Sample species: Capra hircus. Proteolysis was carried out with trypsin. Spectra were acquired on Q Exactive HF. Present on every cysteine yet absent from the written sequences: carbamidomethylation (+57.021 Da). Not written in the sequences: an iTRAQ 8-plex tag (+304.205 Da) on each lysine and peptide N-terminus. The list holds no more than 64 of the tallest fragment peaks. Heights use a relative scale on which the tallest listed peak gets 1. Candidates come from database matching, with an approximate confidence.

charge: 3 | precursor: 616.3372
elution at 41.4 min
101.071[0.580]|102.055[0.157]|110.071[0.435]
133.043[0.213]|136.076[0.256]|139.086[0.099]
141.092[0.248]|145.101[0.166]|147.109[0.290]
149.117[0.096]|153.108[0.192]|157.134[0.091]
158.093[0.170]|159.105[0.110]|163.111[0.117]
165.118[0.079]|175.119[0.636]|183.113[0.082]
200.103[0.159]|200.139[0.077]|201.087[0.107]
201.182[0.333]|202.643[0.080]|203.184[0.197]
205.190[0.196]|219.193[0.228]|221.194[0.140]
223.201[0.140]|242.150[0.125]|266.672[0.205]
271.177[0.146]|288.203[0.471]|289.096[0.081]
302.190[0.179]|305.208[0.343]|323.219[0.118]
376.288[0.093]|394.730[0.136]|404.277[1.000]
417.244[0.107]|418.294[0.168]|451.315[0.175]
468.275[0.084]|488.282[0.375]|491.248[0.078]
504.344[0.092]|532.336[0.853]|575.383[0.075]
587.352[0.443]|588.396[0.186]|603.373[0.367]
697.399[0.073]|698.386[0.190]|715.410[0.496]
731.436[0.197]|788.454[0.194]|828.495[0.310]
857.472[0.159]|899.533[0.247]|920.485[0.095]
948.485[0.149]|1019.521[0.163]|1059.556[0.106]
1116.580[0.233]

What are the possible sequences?
* VQAQGCALQVAELR, confident

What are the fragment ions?
175.12 (y1), 288.20 (y2), 417.24 (y3), 488.28 (y4), 587.35 (y5), 715.41 (y6), 828.50 (y7), 899.53 (y8), 1059.56 (y9), 1116.58 (y10), 404.28 (b1), 532.34 (b2), 603.37 (b3), 731.44 (b4), 788.45 (b5), 948.49 (b6), 1019.52 (b7), 158.09 (y1-NH3), 271.18 (y2-NH3), 697.40 (y6-H2O), 698.39 (y6-NH3), 376.29 (a1), 504.34 (a2), 575.38 (a3), 920.49 (a6), 200.10 (int. QA), 201.09 (int. AE), 242.15 (int. LQ), 289.10 (int. GCA), 101.07 (imm Q), 102.06 (imm E), 133.04 (imm C(cam))

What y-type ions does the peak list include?
y1, y2, y3, y4, y5, y6, y7, y8, y9 and y10.

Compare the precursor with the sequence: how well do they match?
The calculated value is m/z 616.3419, and the resulting error is -7.6 ppm.

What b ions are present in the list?
b1, b2, b3, b4, b5, b6 and b7.